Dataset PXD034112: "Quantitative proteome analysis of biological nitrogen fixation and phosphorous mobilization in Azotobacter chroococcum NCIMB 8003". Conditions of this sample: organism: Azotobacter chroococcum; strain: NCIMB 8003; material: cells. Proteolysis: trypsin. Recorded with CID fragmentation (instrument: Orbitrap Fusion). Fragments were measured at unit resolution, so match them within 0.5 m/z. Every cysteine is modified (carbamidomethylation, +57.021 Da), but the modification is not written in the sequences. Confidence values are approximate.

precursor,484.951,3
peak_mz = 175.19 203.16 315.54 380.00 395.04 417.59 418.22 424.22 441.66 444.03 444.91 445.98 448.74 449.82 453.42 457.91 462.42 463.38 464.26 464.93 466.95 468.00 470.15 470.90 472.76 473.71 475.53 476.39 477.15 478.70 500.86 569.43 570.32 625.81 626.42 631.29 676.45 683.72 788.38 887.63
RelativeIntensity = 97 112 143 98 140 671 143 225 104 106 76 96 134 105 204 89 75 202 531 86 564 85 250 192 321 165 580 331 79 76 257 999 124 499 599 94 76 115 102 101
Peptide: TTIHLVGGEKGGVGK [confident]
PTMs: none
Calculated mass: 1451.8096 Da
Cleavages seen: 6 of 14
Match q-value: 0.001
Order not shown by the fragments: G7-K15
Ion assignments:
* 175.19 = a2
* 203.16 = b2
* 395.04 = y9++
* 417.59 = y5 or b13+++
* 453.42 = b4
* 500.86 = y11++
* 569.43 = y12++
* 625.81 = b13++ or y13++
* 676.45 = y14++
* 788.38 = y9
* 887.63 = y10